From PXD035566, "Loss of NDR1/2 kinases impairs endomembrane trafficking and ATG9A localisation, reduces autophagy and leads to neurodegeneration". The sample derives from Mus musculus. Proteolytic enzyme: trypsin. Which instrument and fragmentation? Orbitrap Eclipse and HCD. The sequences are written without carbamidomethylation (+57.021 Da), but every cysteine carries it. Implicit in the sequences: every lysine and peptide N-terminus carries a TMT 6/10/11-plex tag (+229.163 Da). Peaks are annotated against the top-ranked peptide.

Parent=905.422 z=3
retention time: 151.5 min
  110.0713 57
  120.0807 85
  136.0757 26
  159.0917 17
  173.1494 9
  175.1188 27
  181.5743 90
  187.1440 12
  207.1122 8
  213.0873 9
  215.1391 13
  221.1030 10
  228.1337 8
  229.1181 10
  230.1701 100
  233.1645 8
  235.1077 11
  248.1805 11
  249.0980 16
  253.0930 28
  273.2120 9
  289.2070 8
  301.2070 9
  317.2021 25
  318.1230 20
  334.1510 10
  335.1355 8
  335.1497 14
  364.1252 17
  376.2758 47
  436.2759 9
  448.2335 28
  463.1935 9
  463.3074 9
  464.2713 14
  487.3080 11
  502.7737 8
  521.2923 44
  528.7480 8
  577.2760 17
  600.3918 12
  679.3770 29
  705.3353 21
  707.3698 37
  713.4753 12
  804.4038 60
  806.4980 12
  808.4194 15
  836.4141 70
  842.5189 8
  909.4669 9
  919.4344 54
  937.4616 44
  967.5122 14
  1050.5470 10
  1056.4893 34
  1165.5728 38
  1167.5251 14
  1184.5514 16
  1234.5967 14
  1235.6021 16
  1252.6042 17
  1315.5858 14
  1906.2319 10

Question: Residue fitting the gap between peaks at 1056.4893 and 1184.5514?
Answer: The separation is 128.0621, consistent with glutamine (Q) at residue mass 128.0586.

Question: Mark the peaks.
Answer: 175.1188 [y1 +R], 335.1497 [y2 +C], 448.2335 [y3 +L], 577.2760 [y4 +E], 705.3353 [y5 +Q], 804.4038 [y6 +V], 919.4344 [y7 +D], 1056.4893 [y8 +H], 528.7480 [y8(2+)], 1184.5514 [y9 +Q], 1315.5858 [y10 +M], 317.2021 [b1 +S], 464.2713 [b2 +F], 521.2923 [b3 +G], 707.3698 [b4 +W], 836.4141 [b5 +E], 937.4616 [b6 +T], 1050.5470 [b7 +L], 1165.5728 [b8 +D], 1252.6042 [b9 +S], 318.1230 [y2-NH3], 1167.5251 [y9-NH3], 1234.5967 [b9-H2O], 289.2070 [a1], 436.2759 [a2], 679.3770 [a4], 808.4194 [a5], 909.4669 [a6], 187.1440 [TL-CO internal], 207.1122 [SF-CO internal], 215.1391 [TL internal], 228.1337 [VQ internal], 229.1181 [LD internal], 235.1077 [SF internal], 253.0930 [HD internal], 110.0713 [imm(H)], 120.0807 [imm(F)], 159.0917 [imm(W)], 230.1701 [whole tag], 1235.6021 [b9-H2O 13C]

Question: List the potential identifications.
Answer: SFGWETLDSFMQHDVQELCR
Estimated probability: 0.99